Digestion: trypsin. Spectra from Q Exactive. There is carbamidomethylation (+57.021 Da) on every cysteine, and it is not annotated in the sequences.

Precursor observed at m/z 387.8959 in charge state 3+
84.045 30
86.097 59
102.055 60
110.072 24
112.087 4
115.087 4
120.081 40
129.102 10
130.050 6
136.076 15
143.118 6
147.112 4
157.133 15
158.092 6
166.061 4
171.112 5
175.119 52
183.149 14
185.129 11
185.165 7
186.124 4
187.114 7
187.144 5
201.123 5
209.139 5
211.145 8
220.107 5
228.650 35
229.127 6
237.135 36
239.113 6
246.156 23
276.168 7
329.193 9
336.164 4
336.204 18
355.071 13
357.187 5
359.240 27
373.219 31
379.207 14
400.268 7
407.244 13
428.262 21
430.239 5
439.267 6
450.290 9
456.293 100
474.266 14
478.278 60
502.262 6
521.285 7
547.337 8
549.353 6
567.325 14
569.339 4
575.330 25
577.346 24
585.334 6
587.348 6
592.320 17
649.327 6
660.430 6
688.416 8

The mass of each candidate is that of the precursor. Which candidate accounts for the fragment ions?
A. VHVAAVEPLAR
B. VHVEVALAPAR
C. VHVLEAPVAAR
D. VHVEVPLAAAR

(A)

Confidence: secure, 99%
Annotated peaks: 84.05 imm(E-H2O) | 86.10 imm(L/I) | 102.06 imm(E) | 110.07 imm(H) | 112.09 imm(R-NH3) | 143.12 int(VA-CO) | 157.13 int(LA-CO) | 158.09 y1-NH3 | 171.11 int(VA) | 175.12 y1 | 183.15 int(PL-CO) | 185.13 int(LA) | 209.14 a2 | 211.15 int(PL) | 228.65 y4 2+ | 229.13 y2-NH3 | 237.14 b2 | 246.16 y2 | 336.20 b3 | 359.24 y3 | 379.21 int(HVAA) | 407.24 b4 | 439.27 y4-NH3 | 456.29 y4 | 478.28 b5 | 549.35 a6 | 567.33 y5-H2O | 577.35 b6 | 585.33 y5